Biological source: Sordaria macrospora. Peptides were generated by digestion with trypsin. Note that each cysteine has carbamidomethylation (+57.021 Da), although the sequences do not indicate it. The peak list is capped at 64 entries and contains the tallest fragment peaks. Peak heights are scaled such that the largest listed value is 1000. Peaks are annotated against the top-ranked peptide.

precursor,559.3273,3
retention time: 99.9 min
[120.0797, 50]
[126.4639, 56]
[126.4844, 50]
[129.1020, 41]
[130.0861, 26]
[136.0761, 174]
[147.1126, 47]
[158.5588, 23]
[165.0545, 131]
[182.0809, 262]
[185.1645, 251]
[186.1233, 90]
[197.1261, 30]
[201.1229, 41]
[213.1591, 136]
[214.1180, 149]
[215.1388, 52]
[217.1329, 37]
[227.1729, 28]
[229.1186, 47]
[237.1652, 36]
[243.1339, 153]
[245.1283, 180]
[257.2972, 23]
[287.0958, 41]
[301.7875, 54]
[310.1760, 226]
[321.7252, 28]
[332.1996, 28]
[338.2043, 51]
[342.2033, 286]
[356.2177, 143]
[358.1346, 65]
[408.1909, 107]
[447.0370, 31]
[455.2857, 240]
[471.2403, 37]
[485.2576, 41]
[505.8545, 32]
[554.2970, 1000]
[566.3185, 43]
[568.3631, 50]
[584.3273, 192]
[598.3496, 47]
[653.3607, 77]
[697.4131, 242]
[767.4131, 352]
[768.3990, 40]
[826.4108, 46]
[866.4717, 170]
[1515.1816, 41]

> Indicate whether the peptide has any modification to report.
No, nothing to report.

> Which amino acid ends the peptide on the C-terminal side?
Lysine (K).

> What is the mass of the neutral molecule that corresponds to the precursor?
A neutral mass of 1674.960 Da follows from (m/z − 1.00728) × 3.

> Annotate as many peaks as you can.
120.0797 (immonium F); 129.1020 (y1-H2O); 130.0861 (y1-NH3); 136.0761 (immonium Y); 147.1126 (y1); 185.1645 (a2); 186.1233 (internal-VN-CO); 197.1261 (internal-VP); 201.1229 (internal-VE-CO); 213.1591 (b2); 214.1180 (internal-VN); 215.1388 (internal-EI-CO); 217.1329 (internal-PF-CO); 227.1729 (internal-IL); 229.1186 (internal-VE); 243.1339 (internal-EI); 245.1283 (internal-PF); 310.1760 (y2); 338.2043 (internal-EIL-H2O); 342.2033 (b3); 356.2177 (internal-EIL); 408.1909 (internal-PFY); 455.2857 (b4); 485.2576 (internal-EILE); 554.2970 (y4); 568.3631 (b5); 653.3607 (y5); 697.4131 (b6); 767.4131 (y6); 866.4717 (y7)

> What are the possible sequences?
* IVEILEIVNVPFYK (confidence 0.99)

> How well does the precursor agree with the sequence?
The calculated m/z is 559.3272, so the error is +0.3 ppm.